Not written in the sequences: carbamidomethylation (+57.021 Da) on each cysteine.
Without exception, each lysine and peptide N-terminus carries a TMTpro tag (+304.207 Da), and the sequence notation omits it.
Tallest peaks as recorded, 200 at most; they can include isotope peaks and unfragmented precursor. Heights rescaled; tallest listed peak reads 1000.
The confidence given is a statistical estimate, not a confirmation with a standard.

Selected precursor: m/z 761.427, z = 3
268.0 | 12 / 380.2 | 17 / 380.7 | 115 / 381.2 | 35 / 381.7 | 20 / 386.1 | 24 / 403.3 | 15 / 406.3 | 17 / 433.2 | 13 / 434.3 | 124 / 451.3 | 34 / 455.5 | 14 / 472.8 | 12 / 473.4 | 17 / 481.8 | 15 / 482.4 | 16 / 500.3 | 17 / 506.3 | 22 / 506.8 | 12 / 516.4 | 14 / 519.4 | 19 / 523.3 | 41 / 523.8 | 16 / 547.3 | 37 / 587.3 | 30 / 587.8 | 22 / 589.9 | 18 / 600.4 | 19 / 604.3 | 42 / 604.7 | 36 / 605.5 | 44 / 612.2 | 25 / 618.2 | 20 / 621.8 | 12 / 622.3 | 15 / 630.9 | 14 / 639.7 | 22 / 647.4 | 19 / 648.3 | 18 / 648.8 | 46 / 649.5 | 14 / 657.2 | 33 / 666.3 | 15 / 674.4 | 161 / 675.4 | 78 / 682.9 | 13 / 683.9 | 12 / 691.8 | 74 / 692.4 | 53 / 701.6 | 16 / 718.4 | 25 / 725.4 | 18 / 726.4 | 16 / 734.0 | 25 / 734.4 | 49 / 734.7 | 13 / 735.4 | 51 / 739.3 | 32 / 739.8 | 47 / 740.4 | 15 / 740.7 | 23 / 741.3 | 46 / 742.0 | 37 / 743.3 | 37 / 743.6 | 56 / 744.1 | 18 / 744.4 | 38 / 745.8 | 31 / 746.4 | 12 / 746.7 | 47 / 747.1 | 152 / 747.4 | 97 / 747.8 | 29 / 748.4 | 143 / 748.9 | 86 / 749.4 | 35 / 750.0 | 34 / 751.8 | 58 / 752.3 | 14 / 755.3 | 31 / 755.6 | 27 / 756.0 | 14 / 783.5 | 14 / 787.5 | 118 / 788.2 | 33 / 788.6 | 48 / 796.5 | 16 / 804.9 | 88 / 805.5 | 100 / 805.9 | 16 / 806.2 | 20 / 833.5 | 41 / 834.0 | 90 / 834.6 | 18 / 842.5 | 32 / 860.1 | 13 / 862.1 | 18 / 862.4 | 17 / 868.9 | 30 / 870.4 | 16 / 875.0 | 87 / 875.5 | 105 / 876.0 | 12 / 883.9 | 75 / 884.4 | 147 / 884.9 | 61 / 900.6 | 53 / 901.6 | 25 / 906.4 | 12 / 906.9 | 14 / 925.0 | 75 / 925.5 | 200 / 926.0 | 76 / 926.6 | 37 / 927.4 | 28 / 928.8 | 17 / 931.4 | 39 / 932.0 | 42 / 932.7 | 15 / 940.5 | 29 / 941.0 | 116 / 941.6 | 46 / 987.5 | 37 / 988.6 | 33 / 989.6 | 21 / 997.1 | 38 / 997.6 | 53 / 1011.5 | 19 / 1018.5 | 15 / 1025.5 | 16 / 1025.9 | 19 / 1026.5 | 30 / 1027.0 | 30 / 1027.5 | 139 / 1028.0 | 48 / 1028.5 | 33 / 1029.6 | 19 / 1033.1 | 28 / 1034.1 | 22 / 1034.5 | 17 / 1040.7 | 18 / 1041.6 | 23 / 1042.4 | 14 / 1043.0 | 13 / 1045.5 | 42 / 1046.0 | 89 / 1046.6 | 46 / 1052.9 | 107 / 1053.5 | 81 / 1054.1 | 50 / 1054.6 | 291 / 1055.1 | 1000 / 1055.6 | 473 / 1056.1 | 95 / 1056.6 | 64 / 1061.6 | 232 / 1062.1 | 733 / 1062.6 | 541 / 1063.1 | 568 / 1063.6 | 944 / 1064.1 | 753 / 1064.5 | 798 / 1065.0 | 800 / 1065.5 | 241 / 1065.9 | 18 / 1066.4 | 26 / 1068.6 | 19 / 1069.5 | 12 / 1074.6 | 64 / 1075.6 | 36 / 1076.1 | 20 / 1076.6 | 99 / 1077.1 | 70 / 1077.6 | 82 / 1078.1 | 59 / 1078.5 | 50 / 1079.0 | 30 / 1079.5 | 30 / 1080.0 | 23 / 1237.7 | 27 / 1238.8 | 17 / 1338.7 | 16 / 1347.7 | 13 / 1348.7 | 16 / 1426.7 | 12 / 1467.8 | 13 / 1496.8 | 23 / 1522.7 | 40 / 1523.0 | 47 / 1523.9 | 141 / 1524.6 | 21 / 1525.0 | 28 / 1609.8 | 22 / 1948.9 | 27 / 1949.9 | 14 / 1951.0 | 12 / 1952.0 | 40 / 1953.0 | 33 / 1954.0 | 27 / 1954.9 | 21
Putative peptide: EIGRPSTYSSIIGTILDR
ID confidence: near certain
Modifications: only the fixed ones
Elemental formula: C94[13C]7H169N25[15N]2O32
Calculated monoisotopic mass: 2281.2603 Da
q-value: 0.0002
Protein match: DNA topoisomerase 1 (topA, A0A291QD26)
Residues: 516-533
Neutral mass: 2281.259 Da
Matched peaks:
mz,ion
674.4,y6
787.5,y7
900.6,y8
987.5,y9
1074.6,y10
1237.7,y11
925.5,y17++
434.3,b1
547.3,b2
604.3,b3
380.7,b4++
748.4,b11++
804.9,b12++
834.0,b13++
884.4,b14++
941.0,b15++
997.1,b16++
1055.1,b17++
1027.5,b7-H2O
875.0,b14-H2O++
675.4,y6 13C
901.6,y8 13C
1075.6,y10 13C
1238.8,y11 13C

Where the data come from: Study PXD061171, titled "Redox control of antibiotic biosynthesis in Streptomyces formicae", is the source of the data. The sample was prepared from Streptomyces formicae. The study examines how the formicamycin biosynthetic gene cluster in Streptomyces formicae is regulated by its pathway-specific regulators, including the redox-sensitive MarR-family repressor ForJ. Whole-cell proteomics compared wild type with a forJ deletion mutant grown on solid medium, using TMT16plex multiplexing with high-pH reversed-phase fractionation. Digestion was done with trypsin. The mass spectrometer used was Orbitrap Eclipse, with CID as the fragmentation method. The fragment scans are low resolution (about ±0.5 m/z).